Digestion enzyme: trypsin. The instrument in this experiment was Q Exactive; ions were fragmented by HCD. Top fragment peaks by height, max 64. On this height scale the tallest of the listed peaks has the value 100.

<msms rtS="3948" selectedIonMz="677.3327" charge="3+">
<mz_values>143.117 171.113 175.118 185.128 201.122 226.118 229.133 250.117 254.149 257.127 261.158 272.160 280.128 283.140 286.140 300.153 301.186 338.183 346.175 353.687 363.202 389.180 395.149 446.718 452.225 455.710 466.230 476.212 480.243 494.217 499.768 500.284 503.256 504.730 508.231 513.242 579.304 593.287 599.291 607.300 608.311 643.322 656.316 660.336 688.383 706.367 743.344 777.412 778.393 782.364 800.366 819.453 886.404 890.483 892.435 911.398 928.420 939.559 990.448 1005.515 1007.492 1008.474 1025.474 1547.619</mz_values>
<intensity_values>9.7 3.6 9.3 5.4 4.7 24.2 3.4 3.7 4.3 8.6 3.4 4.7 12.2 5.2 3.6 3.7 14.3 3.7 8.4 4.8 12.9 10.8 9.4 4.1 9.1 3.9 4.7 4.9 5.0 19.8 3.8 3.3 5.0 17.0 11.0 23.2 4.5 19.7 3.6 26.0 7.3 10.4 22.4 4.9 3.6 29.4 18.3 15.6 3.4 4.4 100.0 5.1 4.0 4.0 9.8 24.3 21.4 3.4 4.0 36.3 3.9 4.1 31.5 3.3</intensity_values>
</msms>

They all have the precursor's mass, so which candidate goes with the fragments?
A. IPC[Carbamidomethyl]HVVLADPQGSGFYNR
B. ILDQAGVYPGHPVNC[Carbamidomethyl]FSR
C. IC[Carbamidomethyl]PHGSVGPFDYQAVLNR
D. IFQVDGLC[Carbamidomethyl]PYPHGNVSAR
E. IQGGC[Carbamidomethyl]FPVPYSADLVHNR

IPC[Carbamidomethyl]HVVLADPQGSGFYNR, labeled A. Number of matched b and y ions: 18 for A, 2 for B, 2 for C, 3 for D and 1 for E.

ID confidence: 99%
Peak labels:
ion	m/z
y7	800.366
b9	1005.515
y9	1025.474
b6	706.367
b5	607.300
y8-NH3	911.398
int(PQ)	226.118
y9++	513.242
y5	656.316
y8	928.420
int(PC[Carbamidomethyl]HV)	494.217
int(PC[Carbamidomethyl]HVV)	593.287
y6	743.344
y9-NH3++	504.730
b4	508.231
int(PC[Carbamidomethyl]H)	395.149
y1	175.118
y3	452.225
int(LA)	185.128
int(PQG)	283.140
b7	819.453
b9++	503.256
b6++	353.687
a5	579.304
b8	890.483
y8-H2O++	455.710
y4++	300.153
y4	599.291